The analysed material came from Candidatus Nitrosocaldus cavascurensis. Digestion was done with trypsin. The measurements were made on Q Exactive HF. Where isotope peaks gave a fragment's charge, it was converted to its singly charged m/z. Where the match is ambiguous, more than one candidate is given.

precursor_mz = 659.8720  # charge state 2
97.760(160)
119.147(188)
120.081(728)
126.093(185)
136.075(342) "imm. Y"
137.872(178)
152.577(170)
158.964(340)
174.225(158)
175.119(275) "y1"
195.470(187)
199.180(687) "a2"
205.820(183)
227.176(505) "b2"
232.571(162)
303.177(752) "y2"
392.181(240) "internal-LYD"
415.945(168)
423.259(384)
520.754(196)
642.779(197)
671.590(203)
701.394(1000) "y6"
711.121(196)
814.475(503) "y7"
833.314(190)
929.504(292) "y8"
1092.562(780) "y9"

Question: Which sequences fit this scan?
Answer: LLYDLGLIDQR
Confidence in the match: very high
Other contenders: none found

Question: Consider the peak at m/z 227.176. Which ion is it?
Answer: m/z 227.176 represents b2, namely the first 2 residues (LL), charge 1+.

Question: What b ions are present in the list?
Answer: b2.

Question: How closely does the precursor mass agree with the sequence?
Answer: The error is +0.1 ppm relative to the theoretical m/z of 659.8719.